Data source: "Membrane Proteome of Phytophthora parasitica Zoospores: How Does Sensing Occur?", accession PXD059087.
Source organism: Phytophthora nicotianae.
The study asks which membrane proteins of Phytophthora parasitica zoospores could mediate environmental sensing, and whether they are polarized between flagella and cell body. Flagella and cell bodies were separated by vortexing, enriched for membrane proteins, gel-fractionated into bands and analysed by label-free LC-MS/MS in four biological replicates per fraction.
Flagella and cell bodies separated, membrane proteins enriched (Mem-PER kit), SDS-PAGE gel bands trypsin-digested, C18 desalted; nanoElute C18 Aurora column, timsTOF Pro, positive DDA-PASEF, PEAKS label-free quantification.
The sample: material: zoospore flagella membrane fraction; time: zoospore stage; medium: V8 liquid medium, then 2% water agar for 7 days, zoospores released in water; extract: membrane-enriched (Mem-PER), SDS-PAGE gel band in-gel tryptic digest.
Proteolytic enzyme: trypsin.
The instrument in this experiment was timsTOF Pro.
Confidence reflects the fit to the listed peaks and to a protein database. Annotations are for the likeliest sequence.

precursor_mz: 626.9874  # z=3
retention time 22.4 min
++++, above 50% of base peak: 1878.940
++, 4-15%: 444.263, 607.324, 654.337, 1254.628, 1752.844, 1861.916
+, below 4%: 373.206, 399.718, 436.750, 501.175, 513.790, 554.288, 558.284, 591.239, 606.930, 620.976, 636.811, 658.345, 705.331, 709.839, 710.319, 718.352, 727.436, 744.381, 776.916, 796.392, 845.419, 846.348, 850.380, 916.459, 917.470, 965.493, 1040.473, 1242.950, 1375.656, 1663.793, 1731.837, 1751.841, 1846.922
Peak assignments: 444.263 (y4); 554.288 (b5-H2O); 607.324 (y5); 620.976 (precursor-H2O+++); 636.811 (b11++); 709.839 (b12-NH3++); 718.352 (b12++); 744.381 (y6); 845.419 (y7); 850.380 (b7); 916.459 (y8); 1254.628 (b11-H2O); 1663.793 (y14)
Top candidate: KSDLQDYIATHYTAPR
Assignment confidence: high
Next best: none
Modified residues: none
Molecular formula: C83H127N23O27
Calculated mass: 1877.9272 Da
Precursor mass error: +7.0 ppm
Explained intensity: 17%
Cleavages seen: 7 of 15
Observed mass: 1877.940 Da
Order not fixed by the main ion series: K1-S2, D3-Y7, T13-R16